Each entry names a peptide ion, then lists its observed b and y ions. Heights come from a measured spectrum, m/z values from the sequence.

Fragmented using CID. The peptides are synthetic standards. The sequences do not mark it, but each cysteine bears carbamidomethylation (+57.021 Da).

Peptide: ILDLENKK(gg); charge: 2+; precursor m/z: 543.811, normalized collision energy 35
MZ:227.175; h:0.08; ion:b2
MZ:261.156; h:0.04; ion:y1
MZ:316.672; h:0.01; ion:y4^2
MZ:342.202; h:0.09; ion:b3
MZ:373.214; h:0.01; ion:y5^2
MZ:389.251; h:0.06; ion:y2
MZ:430.727; h:0.07; ion:y6^2
MZ:455.286; h:0.04; ion:b4
MZ:487.269; h:1.00; ion:y7^2
MZ:503.294; h:0.13; ion:y3
MZ:584.329; h:0.04; ion:b5
MZ:632.336; h:0.10; ion:y4
MZ:698.372; h:0.02; ion:b6
MZ:745.420; h:0.07; ion:y5
MZ:826.467; h:0.03; ion:b7
MZ:860.447; h:0.30; ion:y6
MZ:973.531; h:0.07; ion:y7

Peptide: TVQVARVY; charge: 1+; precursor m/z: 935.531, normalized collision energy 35
MZ:329.182; h:0.13; ion:b3
MZ:428.250; h:0.10; ion:b4
MZ:437.251; h:0.05; ion:y3
MZ:499.287; h:0.07; ion:b5
MZ:508.288; h:0.04; ion:y4
MZ:607.356; h:0.06; ion:y5
MZ:655.389; h:1.00; ion:b6
MZ:735.415; h:0.04; ion:y6
MZ:754.457; h:0.38; ion:b7
MZ:834.483; h:0.05; ion:y7

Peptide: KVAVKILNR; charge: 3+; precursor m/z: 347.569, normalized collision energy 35
MZ:175.119; h:0.04; ion:y1
MZ:199.642; h:0.08; ion:b4^2
MZ:258.169; h:0.40; ion:y4^2
MZ:289.162; h:0.20; ion:y2
MZ:320.231; h:0.08; ion:b6^2
MZ:322.216; h:0.12; ion:y5^2
MZ:371.750; h:0.04; ion:y6^2
MZ:398.276; h:0.08; ion:b4
MZ:402.246; h:0.52; ion:y3
MZ:407.269; h:0.84; ion:y7^2
MZ:456.803; h:1.00; ion:y8^2
MZ:515.330; h:0.24; ion:y4
MZ:526.371; h:0.12; ion:b5

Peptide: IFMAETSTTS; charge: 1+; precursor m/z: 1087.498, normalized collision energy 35
MZ:496.225; h:0.04; ion:y5
MZ:592.280; h:0.12; ion:b5
MZ:625.268; h:0.04; ion:y6
MZ:693.328; h:0.25; ion:b6
MZ:696.305; h:0.07; ion:y7
MZ:780.360; h:0.19; ion:b7
MZ:827.345; h:0.23; ion:y8
MZ:881.407; h:0.26; ion:b8
MZ:982.455; h:1.00; ion:b9

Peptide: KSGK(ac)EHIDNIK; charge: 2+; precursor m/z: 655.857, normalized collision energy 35
MZ:216.134; h:0.01; ion:b2
MZ:260.197; h:0.04; ion:y2
MZ:286.656; h:0.05; ion:b5^2
MZ:355.185; h:0.02; ion:b6^2
MZ:370.208; h:0.02; ion:y6^2
MZ:374.240; h:0.30; ion:y3
MZ:411.727; h:0.02; ion:b7^2
MZ:443.261; h:0.05; ion:b4
MZ:469.241; h:0.05; ion:b8^2
MZ:489.267; h:0.16; ion:y4
MZ:519.783; h:0.04; ion:y8^2
MZ:526.262; h:0.42; ion:b9^2
MZ:548.293; h:0.23; ion:y9^2
MZ:572.304; h:0.12; ion:b5
MZ:582.804; h:0.71; ion:b10^2
MZ:591.809; h:1.00; ion:y10^2
MZ:602.351; h:0.15; ion:y5
MZ:709.363; h:0.10; ion:b6
MZ:739.410; h:0.19; ion:y6
MZ:822.447; h:0.18; ion:b7
MZ:868.452; h:0.14; ion:y7
MZ:937.474; h:0.55; ion:b8
MZ:1038.558; h:0.04; ion:y8
MZ:1051.517; h:0.10; ion:b9
MZ:1095.579; h:0.13; ion:y9
MZ:1164.601; h:0.23; ion:b10
MZ:1182.611; h:0.21; ion:y10

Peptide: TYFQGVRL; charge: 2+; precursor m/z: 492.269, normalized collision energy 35
MZ:265.118; h:0.38; ion:b2
MZ:288.203; h:0.23; ion:y2
MZ:360.214; h:0.23; ion:y6^2
MZ:387.271; h:0.04; ion:y3
MZ:412.187; h:0.13; ion:b3
MZ:426.722; h:0.27; ion:b7^2
MZ:441.745; h:0.02; ion:y7^2
MZ:444.293; h:0.27; ion:y4
MZ:540.245; h:0.09; ion:b4
MZ:572.352; h:0.23; ion:y5
MZ:597.267; h:0.02; ion:b5
MZ:696.335; h:0.12; ion:b6
MZ:719.420; h:1.00; ion:y6
MZ:852.436; h:0.02; ion:b7

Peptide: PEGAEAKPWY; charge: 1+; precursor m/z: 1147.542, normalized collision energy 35
MZ:355.161; h:0.04; ion:b4
MZ:465.213; h:0.04; ion:y3
MZ:484.204; h:0.12; ion:b5
MZ:555.241; h:0.35; ion:b6
MZ:593.308; h:0.07; ion:y4
MZ:664.345; h:0.09; ion:y5
MZ:683.336; h:1.00; ion:b7
MZ:780.389; h:0.04; ion:b8
MZ:793.388; h:0.02; ion:y6
MZ:921.446; h:0.12; ion:y8
MZ:966.468; h:0.27; ion:b9

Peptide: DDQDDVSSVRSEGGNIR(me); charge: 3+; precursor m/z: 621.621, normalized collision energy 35
MZ:189.135; h:0.03; ion:y1
MZ:231.061; h:0.07; ion:b2
MZ:302.219; h:0.01; ion:y2
MZ:330.177; h:0.02; ion:y6^2
MZ:359.120; h:0.09; ion:b3
MZ:373.693; h:0.05; ion:y7^2
MZ:416.262; h:0.04; ion:y3
MZ:451.744; h:0.56; ion:y8^2
MZ:473.283; h:0.04; ion:y4
MZ:474.147; h:0.12; ion:b4
MZ:501.278; h:0.16; ion:y9^2
MZ:530.305; h:0.36; ion:y5
MZ:544.794; h:0.90; ion:y10^2
MZ:559.241; h:0.22; ion:b10^2
MZ:588.310; h:1.00; ion:y11^2
MZ:589.174; h:0.69; ion:b5
MZ:602.757; h:0.56; ion:b11^2
MZ:637.844; h:0.23; ion:y12^2
MZ:659.347; h:0.08; ion:y6
MZ:667.279; h:0.17; ion:b12^2
MZ:688.242; h:0.21; ion:b6
MZ:695.789; h:0.48; ion:b13^2
MZ:724.300; h:0.02; ion:b14^2
MZ:746.379; h:0.15; ion:y7
MZ:752.871; h:0.94; ion:y14^2
MZ:775.274; h:0.08; ion:b7
MZ:781.322; h:0.02; ion:b15^2
MZ:816.900; h:0.42; ion:y15^2
MZ:837.864; h:0.05; ion:b16^2
MZ:862.306; h:0.02; ion:b8
MZ:874.414; h:0.02; ion:y16^2
MZ:961.375; h:0.06; ion:b9
MZ:1001.549; h:0.02; ion:y9
MZ:1117.476; h:0.02; ion:b10

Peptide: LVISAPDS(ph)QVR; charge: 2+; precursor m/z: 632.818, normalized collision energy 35
MZ:213.160; h:0.13; ion:b2
MZ:274.187; h:0.01; ion:y2
MZ:326.244; h:0.08; ion:b3
MZ:342.639; h:0.02; ion:y5^2
MZ:391.166; h:0.03; ion:y6^2
MZ:402.246; h:0.02; ion:y3
MZ:413.276; h:0.10; ion:b4
MZ:426.684; h:0.05; ion:y7^2
MZ:470.200; h:0.04; ion:y8^2
MZ:484.313; h:0.28; ion:b5
MZ:526.742; h:0.97; ion:y9^2
MZ:569.244; h:0.11; ion:y4
MZ:576.276; h:0.05; ion:y10^2
MZ:684.271; h:0.05; ion:y5
MZ:781.324; h:1.00; ion:y6
MZ:852.361; h:0.24; ion:y7
MZ:939.393; h:0.45; ion:y8
MZ:1052.477; h:0.21; ion:y9
MZ:1090.518; h:0.04; ion:b10

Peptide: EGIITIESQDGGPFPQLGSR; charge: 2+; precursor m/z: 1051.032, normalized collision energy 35
MZ:319.172; h:0.06; ion:y3
MZ:413.239; h:0.01; ion:b4
MZ:432.257; h:0.10; ion:y4
MZ:514.287; h:0.03; ion:b5
MZ:560.315; h:0.02; ion:y5
MZ:565.783; h:0.01; ion:y11^2
MZ:627.371; h:0.03; ion:b6
MZ:657.368; h:1.00; ion:y6
MZ:756.414; h:0.07; ion:b7
MZ:794.392; h:0.02; ion:y15^2
MZ:804.436; h:0.04; ion:y7
MZ:843.446; h:0.02; ion:b8
MZ:844.916; h:0.07; ion:y16^2
MZ:901.489; h:0.37; ion:y8
MZ:958.000; h:0.02; ion:y18^2
MZ:958.510; h:0.25; ion:y9
MZ:971.504; h:0.09; ion:b9
MZ:986.510; h:0.02; ion:y19^2
MZ:1015.532; h:0.38; ion:y10
MZ:1086.531; h:0.13; ion:b10
MZ:1130.559; h:0.35; ion:y11
MZ:1143.553; h:0.07; ion:b11
MZ:1200.574; h:0.10; ion:b12
MZ:1258.617; h:0.11; ion:y12
MZ:1297.627; h:0.01; ion:b13
MZ:1345.650; h:0.37; ion:y13
MZ:1444.695; h:0.30; ion:b14
MZ:1474.692; h:0.38; ion:y14
MZ:1587.776; h:0.08; ion:y15
MZ:1669.807; h:0.06; ion:b16
MZ:1688.824; h:0.13; ion:y16
MZ:1782.891; h:0.11; ion:b17
MZ:1839.912; h:0.03; ion:b18
MZ:1926.944; h:0.05; ion:b19

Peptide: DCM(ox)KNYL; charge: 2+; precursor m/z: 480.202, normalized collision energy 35
MZ:276.065; h:0.16; ion:b2
MZ:295.165; h:0.18; ion:y2
MZ:333.123; h:0.02; ion:b5^2
MZ:409.208; h:0.02; ion:y3
MZ:414.654; h:1.00; ion:b6^2
MZ:422.688; h:0.16; ion:y6^2
MZ:423.100; h:0.17; ion:b3
MZ:537.303; h:0.10; ion:y4
MZ:551.195; h:0.07; ion:b4
MZ:665.238; h:0.28; ion:b5
MZ:684.339; h:0.33; ion:y5
MZ:828.302; h:0.65; ion:b6

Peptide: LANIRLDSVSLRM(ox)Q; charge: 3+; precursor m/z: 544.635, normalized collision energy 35
MZ:185.128; h:0.03; ion:b2
MZ:282.152; h:0.01; ion:y4^2
MZ:284.682; h:0.03; ion:b5^2
MZ:294.112; h:0.02; ion:y2
MZ:325.668; h:0.10; ion:y5^2
MZ:375.202; h:0.02; ion:y6^2
MZ:398.737; h:0.19; ion:b7^2
MZ:412.255; h:0.01; ion:b4
MZ:418.718; h:0.01; ion:y7^2
MZ:442.253; h:0.05; ion:b8^2
MZ:450.213; h:0.12; ion:y3
MZ:476.232; h:0.01; ion:y8^2
MZ:491.788; h:0.14; ion:b9^2
MZ:532.774; h:0.11; ion:y9^2
MZ:535.304; h:0.10; ion:b10^2
MZ:563.297; h:0.12; ion:y4
MZ:568.357; h:0.02; ion:b5
MZ:591.846; h:0.02; ion:b11^2
MZ:610.824; h:0.03; ion:y10^2
MZ:650.329; h:0.38; ion:y5
MZ:667.366; h:0.07; ion:y11^2
MZ:669.896; h:0.12; ion:b12^2
MZ:681.441; h:0.02; ion:b6
MZ:724.388; h:0.53; ion:y12^2
MZ:743.414; h:1.00; ion:b13^2
MZ:749.397; h:0.02; ion:y6
MZ:759.906; h:0.13; ion:y13^2
MZ:796.468; h:0.02; ion:b7
MZ:836.429; h:0.02; ion:y7
MZ:883.500; h:0.04; ion:b8
MZ:982.568; h:0.04; ion:b9